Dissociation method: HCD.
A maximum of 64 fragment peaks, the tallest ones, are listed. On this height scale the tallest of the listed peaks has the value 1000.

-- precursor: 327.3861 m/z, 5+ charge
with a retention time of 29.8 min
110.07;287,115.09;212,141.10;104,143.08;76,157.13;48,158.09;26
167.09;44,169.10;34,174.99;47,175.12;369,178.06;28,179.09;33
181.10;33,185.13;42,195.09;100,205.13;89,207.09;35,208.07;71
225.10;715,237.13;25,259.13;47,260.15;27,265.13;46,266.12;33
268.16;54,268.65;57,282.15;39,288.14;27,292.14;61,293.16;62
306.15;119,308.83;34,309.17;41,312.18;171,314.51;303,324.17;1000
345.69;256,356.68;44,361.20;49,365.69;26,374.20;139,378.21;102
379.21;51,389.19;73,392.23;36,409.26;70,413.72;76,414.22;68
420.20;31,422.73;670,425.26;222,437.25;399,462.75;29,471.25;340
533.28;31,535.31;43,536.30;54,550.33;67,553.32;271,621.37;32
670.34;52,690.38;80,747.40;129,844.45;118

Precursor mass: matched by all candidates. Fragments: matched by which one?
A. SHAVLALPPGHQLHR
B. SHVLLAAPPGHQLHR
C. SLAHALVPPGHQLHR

Answer: B, SHVLLAAPPGHQLHR. Compare the matched b and y ions: 14 for A, 18 for B and 13 for C.

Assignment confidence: near certain
Matched peaks:
ion	m/z
imm H	110.07
internal-AA-28	115.09
internal-AP-28	141.10
internal-AA	143.08
internal-LA-28	157.13
y1-17	158.09
internal-GH-28	167.09
internal-AP	169.10
y1	175.12
internal-LA	185.13
internal-GH	195.09
b2-18	207.09
b2	225.10
internal-HV	237.13
internal-HQ	266.12
y4-17(2+)	268.65
y7(3+)	282.15
internal-PGH	292.14
b3-18	306.15
y2	312.18
y8(3+)	314.51
b3	324.17
y5(2+)	345.69
y6-17(2+)	365.69
y6(2+)	374.20
internal-HQL	379.21
internal-PPGH	389.19
a4	409.26
y7-17(2+)	414.22
internal-PGHQ	420.20
y7(2+)	422.73
y3	425.26
b4	437.25
y8(2+)	471.25
internal-PGHQL	533.28
y4-18	535.31
y4-17	536.30
b5	550.33
y4	553.32
b6	621.37
internal-PGHQLH	670.34
y5	690.38
y6	747.40
y7	844.45